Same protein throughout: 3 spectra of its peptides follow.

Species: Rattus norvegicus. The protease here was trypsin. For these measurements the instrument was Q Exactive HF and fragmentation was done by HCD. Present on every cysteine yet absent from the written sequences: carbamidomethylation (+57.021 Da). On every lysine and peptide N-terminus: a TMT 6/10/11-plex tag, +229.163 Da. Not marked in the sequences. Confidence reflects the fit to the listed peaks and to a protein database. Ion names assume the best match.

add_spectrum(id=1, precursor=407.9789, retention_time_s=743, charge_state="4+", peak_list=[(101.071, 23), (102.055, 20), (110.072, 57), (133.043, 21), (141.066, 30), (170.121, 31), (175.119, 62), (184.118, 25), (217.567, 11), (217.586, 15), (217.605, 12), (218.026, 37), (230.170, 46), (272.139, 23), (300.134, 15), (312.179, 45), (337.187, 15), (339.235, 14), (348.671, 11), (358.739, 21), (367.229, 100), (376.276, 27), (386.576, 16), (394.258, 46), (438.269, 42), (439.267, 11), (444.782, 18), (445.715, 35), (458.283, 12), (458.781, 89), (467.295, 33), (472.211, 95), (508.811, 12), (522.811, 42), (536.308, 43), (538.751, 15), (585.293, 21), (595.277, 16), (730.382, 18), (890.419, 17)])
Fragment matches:
m/z 175.119: y1 +R
m/z 312.179: y2 +H
m/z 472.211: y3 +C
m/z 585.293: y4 +L
m/z 358.739: b2^2+ +KE
m/z 394.258: b3^2+ +A
m/z 458.781: b4^2+ +E
m/z 522.811: b5^2+ +Q
m/z 348.671: y5-NH3^2+
m/z 101.071: imm. Q
m/z 102.055: imm. E
m/z 110.072: imm. H
m/z 133.043: imm. C(cam)
m/z 230.170: tag ion
Best match: KEAEQLCHR
Chance of being right: 0.99

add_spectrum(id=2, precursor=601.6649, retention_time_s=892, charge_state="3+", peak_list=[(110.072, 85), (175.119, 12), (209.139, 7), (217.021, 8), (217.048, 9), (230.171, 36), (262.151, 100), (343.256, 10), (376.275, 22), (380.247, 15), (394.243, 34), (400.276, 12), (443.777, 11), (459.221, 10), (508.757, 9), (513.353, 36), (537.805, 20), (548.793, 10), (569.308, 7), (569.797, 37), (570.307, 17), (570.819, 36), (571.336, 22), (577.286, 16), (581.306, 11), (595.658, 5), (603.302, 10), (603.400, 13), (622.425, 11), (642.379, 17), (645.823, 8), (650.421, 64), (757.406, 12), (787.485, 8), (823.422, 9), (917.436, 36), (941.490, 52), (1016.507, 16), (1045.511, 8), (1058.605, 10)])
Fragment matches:
m/z 376.275: y1 +K
m/z 642.379: y3 +EH
m/z 757.406: y4 +D
m/z 917.436: y5 +C
m/z 459.221: y5^2+
m/z 1016.507: y6 +V
m/z 508.757: y6^2+
m/z 577.286: y7^2+ +H
m/z 400.276: b2 +GI
m/z 650.421: b4 +IH
m/z 787.485: b5 +H
m/z 394.243: b5^2+
m/z 443.777: b6^2+ +V
m/z 581.306: b8^2+ +CD
m/z 645.823: b9^2+ +E
m/z 622.425: a4
m/z 595.658: precursor-H2O^3+
m/z 110.072: imm. H
m/z 230.171: tag ion
Best match: GIIHHVCDEHK
Chance of being right: 0.98

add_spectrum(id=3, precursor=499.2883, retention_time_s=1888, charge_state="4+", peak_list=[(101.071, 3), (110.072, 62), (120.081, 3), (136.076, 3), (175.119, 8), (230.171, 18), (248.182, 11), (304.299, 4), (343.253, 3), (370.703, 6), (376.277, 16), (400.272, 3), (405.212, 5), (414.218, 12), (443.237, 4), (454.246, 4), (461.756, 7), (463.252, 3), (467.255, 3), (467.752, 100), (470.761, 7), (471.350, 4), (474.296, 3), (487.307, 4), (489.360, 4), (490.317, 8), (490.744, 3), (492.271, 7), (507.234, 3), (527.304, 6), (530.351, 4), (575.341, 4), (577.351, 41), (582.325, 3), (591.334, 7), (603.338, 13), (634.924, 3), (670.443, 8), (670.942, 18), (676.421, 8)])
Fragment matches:
m/z 376.277: y1 +K
m/z 490.317: y2 +N
m/z 577.351: y3 +S
m/z 676.421: y4 +V
m/z 343.253: b1 +L
m/z 474.296: b2 +M
m/z 603.338: b3 +E
m/z 370.703: b4^2+ +H
m/z 414.218: b5^2+ +S
m/z 470.761: b6^2+ +I
m/z 527.304: b7^2+ +I
m/z 591.334: b8^2+ +Q
m/z 405.212: b5-H2O^2+
m/z 461.756: b6-H2O^2+
m/z 582.325: b8-H2O^2+
m/z 575.341: a3
m/z 101.071: imm. Q
m/z 110.072: imm. H
m/z 230.171: tag ion
Best match: LMEHSIIQHVSNK
Chance of being right: 0.99

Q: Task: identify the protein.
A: DEP domain containing MTOR-interacting protein (Deptor, F1M8Y4).

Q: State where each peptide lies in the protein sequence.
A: GIIHHVCDEHK (96-106), KEAEQLCHR (184-192), LMEHSIIQHVSNK (193-205).

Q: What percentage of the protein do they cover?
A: Out of 426 residues, 33; that is 8%.